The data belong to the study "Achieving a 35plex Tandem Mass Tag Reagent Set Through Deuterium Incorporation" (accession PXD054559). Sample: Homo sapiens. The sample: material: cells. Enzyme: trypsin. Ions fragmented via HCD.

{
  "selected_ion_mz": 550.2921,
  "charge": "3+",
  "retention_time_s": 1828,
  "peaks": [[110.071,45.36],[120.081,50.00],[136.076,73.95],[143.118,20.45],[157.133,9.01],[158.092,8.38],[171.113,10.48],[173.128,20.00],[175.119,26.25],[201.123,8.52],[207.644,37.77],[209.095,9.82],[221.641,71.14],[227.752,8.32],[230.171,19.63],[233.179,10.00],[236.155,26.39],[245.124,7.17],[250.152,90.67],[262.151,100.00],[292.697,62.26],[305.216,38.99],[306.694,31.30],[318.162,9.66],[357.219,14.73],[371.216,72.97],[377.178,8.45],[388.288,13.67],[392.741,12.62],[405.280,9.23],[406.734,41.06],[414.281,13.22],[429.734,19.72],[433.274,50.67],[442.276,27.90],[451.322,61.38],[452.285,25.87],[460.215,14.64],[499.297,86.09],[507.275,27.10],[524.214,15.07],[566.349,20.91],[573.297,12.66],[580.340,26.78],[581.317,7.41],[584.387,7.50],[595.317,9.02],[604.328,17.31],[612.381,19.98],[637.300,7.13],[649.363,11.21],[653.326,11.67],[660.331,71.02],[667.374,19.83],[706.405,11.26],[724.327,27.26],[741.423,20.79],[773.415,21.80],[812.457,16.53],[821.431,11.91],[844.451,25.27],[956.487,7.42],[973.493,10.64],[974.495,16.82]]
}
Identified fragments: 175.119 y1 +R, 262.151 y2 +S, 377.178 y3 +D, 524.214 y4 +M[+15.9949], 637.300 y5 +I, 724.327 y6 +S, 442.276 b1 +[+304.2071]-H, 221.641 b1^2, 499.297 b2 +G, 250.152 b2^2, 612.381 b3 +L, 306.694 b3^2, 741.423 b4 +E, 371.216 b4^2, 812.457 b5 +A, 406.734 b5^2, 158.092 y1-NH3, 245.124 y2-NH3, 460.215 y4-CH4SO, 573.297 y5-CH4SO, 660.331 y6-CH4SO, 773.415 y7-CH4SO, 844.451 y8-CH4SO, 973.493 y9-CH4SO, 414.281 a1, 584.387 a3, 143.118 internal GL-CO, 171.113 internal GL, 173.128 internal IS-CO, 201.123 internal IS, 110.071 imm(H), 305.216 intact tag
Peptide call: [+304.2071]-HGLEAISIM[+15.9949]DSR (prob. 99%)
Precursor error: -1.8 ppm; Matched intensity: 58%; Species: Homo sapiens; Neutral mass: 1647.854 Da; Residues whose order the peaks leave open: none